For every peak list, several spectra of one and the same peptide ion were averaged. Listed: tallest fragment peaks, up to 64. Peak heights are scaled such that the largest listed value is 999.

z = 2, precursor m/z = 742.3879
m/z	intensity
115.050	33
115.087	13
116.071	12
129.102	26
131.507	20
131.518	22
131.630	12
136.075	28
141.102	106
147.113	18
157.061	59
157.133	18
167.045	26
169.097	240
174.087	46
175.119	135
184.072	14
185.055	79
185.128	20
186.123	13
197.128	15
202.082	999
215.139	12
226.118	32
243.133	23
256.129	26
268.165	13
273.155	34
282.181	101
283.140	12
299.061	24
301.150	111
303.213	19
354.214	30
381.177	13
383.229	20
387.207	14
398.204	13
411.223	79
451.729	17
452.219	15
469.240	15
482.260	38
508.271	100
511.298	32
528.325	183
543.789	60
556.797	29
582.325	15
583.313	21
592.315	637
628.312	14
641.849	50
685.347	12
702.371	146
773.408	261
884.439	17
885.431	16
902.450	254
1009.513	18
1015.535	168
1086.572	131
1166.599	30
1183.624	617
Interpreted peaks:
- y1, 175.119
- y2, 303.213
- y4, 528.325
- y5, 702.371
- y6, 773.408
- y6 2+, 387.207
- y7, 902.450
- y7 2+, 451.729
- y8, 1015.535
- y8 2+, 508.271
- y9, 1086.572
- y9 2+, 543.789
- y10, 1183.624
- y10 2+, 592.315
- y11 2+, 641.849
- b2, 202.082
- b3, 301.150
- b4, 398.204
- b5, 469.240
- b6, 582.325
- y4-NH3, 511.298
- y5-NH3, 685.347
- y7-H2O, 884.439
- y7-NH3, 885.431
- y10-NH3, 1166.599
- y10-H2O 2+, 583.313
- b2-H2O, 184.072
- b2-NH3, 185.055
- b3-H2O, 283.140
- b4-NH3, 381.177
- a2, 174.087
- a3, 273.155
- internal-PA-CO, 141.102
- internal-AL-CO, 157.133
- internal-PA, 169.097
- internal-AL, 185.128
- internal-VP, 197.128
- internal-LE-CO, 215.139
- internal-PQ, 226.118
- internal-LE, 243.133
- internal-VPA, 268.165
- internal-PAL, 282.181
- internal-PQK, 354.214
- internal-PALE, 411.223
- internal-PALEA, 482.260
Putative peptide: SNVPALEAC[Propionamide]PQKR (high, 99%)
PTMs: propionamide on C9
Calculated monoisotopic mass: 1482.7613 Da
Intensity explained: 92%
Bond coverage: 10 of 12
Species: Escherichia coli
Order not shown by the fragments: S1-N2, P10-Q11

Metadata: Derived from Escherichia coli. Ions fragmented via HCD.